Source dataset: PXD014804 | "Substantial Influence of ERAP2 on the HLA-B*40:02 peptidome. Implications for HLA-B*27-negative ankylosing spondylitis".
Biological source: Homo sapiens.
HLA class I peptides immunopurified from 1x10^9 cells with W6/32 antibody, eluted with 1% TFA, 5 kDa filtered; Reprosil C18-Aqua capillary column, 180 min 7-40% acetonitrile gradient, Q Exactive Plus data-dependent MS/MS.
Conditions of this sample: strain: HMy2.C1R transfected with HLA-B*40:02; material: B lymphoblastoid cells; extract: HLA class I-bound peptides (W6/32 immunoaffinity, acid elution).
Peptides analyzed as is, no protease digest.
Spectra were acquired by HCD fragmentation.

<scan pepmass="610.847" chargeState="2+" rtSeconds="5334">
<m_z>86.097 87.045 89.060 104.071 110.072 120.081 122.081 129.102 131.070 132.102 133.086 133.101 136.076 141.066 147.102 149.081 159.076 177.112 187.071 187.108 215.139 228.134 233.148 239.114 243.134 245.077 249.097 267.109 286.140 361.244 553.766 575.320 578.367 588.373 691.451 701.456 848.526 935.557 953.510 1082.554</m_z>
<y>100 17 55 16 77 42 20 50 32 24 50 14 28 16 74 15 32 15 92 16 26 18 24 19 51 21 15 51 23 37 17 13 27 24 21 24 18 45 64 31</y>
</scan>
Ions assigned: 86.097 -> L/I immonium, 187.071 -> b2, 935.557 -> y8, 120.081 -> F immonium, 361.244 -> y3, 159.076 -> a2, 215.139 -> y2-H2O, 233.148 -> y2, 588.373 -> y5, 132.102 -> y1, 701.456 -> y6, 286.140 -> b3, 848.526 -> y7
Rank 1: GEVSFINIKTL, probability 99%
Calculated monoisotopic mass: 1219.6812 Da; Intensity explained: 38%; Backbone bonds with an ion: 8 of 10; Protein: Eukaryotic translation initiation factor 3 subunit D (EIF3D, O15371); Protein positions: 386-396; Taxon: Homo sapiens